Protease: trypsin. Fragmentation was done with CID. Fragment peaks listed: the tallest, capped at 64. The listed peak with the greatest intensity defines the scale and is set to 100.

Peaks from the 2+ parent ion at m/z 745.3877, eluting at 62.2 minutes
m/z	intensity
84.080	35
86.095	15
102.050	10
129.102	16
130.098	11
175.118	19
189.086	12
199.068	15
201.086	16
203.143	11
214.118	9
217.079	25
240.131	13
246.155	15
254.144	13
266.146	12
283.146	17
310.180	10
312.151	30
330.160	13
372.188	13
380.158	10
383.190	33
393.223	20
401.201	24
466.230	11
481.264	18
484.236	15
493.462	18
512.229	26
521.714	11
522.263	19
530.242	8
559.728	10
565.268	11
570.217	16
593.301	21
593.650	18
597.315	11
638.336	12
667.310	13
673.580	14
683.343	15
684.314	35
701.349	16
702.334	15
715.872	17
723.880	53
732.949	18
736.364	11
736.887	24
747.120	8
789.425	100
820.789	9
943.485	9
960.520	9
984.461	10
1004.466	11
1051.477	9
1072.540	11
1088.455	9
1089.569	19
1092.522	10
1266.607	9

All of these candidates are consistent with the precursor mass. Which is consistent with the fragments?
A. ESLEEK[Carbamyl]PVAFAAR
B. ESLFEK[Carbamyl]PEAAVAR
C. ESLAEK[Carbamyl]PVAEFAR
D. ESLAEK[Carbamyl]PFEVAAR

Best fit: C
Match counts for b and y ions: 4 for A, 4 for B, 13 for C and 10 for D.

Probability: 90%
Peak identities:
immonium L/I	86.095
y1	175.118
a2	189.086
b2-H2O	199.068
internal-AE	201.086
b2	217.079
y2	246.155
b3-H2O	312.151
b3	330.160
internal-AEK[Carbamyl]	372.188
b4-H2O	383.190
y3	393.223
b4	401.201
b5-H2O	512.229
y4	522.263
b5	530.242
y5	593.301
b6-NH3	684.314
b6	701.349
y7	789.425
y8-NH3	943.485
y8	960.520
y9-NH3	1072.540
y9	1089.569